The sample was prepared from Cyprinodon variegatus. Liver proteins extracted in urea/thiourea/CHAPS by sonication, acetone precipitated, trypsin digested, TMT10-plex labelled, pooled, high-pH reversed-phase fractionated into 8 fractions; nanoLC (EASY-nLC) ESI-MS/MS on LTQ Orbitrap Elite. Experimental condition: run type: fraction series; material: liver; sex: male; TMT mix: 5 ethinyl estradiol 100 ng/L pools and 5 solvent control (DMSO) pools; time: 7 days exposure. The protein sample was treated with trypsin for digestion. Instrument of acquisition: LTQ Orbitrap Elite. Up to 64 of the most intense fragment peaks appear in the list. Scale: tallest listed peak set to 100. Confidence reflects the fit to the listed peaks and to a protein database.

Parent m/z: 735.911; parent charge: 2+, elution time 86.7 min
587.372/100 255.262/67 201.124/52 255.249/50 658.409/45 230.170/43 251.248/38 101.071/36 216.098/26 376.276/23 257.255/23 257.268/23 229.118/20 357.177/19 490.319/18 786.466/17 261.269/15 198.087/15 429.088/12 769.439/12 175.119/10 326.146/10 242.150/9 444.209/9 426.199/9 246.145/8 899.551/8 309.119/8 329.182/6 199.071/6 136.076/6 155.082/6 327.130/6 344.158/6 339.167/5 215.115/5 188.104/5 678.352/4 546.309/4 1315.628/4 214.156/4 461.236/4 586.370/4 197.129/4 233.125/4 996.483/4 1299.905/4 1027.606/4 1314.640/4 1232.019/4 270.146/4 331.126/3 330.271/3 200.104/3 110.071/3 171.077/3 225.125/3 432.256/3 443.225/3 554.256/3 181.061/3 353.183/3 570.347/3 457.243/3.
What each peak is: y1 +K(+229.16) = 376.276, y2 +N = 490.319, y3 +P = 587.372, y4 +A = 658.409, y5 +Q = 786.466, y6 +I = 899.551, y7 +Q = 1027.606, b2 +DL = 229.118, b3 +Q = 357.177, b4 +S = 444.209, y3-NH3 = 570.347, y5-NH3 = 769.439, b3-H2O = 339.167, b4-H2O = 426.199, b5-H2O = 554.256, a2 = 201.124, a3 = 329.182, internal-QS-CO = 188.104, internal-QS-H2O = 198.087, internal-QA = 200.104, internal-LQ-CO = 214.156, internal-QS = 216.098, internal-LQ = 242.150, internal-QSQ-H2O = 326.146, internal-QSQ = 344.158, internal-LQSQ = 457.243, immonium Q = 101.071, cleaved tag = 230.170
Proposed peptide: DLQSQIQAPNK(+229.16) - high
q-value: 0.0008
Neutral mass: 1469.807 Da
Order not fixed by the main ion series: D1-L2